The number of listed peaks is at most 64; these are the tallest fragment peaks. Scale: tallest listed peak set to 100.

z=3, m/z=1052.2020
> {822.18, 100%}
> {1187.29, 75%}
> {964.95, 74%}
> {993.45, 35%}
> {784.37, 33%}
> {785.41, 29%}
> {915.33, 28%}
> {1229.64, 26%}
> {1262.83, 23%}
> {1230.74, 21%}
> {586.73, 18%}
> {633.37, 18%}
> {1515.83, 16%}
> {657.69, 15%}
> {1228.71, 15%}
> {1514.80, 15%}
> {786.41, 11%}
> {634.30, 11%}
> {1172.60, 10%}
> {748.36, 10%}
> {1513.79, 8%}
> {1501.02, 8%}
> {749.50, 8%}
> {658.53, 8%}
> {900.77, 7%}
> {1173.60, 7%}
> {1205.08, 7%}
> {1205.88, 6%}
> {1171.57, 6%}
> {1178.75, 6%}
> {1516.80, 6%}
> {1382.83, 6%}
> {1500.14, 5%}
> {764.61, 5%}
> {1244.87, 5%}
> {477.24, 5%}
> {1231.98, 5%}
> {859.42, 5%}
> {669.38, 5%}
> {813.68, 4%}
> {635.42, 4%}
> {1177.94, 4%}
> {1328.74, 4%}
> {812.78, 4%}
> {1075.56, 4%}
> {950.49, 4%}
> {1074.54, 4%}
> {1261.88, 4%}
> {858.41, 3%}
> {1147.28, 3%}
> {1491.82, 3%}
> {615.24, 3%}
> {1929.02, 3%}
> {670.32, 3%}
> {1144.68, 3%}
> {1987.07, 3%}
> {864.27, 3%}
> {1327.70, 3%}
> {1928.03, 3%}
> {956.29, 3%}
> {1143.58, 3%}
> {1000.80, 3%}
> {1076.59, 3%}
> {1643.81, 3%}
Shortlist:
#1 (tmt)-YFEN(deam)GK(tmt)DVNDWVGPPNDN(deam)GVTK(tmt) (70%)
#2 (tmt)-YFENGK(tmt)DVNDWVGPPN(deam)DN(deam)GVTK(tmt) (5%)
Observed mass: 3153.584 Da
Fragment matches, taking the likeliest candidate:
ion	m/z
b4	784.37
y9 2+	586.73
y4	633.37
b7 2+	657.69
y10	1228.71
y5	748.36
y12	1513.79
y9	1171.57
y2	477.24
b3	669.38
y8	1074.54
b18 2+	1261.88
y11	1327.70

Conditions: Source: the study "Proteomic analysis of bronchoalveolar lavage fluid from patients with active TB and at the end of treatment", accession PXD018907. The sample material stems from Homo sapiens. Sample details: material: bronchoalveolar lavage fluid supernatant; mixed groups: active TB pretreatment and end of treatment in one TMT set; extract: albumin and IgG depleted, C18 StageTip fractionated peptides; fraction: fraction 3. The digestion used trypsin. Which instrument and fragmentation? Orbitrap Fusion Lumos and CID. The fragment scans are low resolution (about ±0.5 m/z).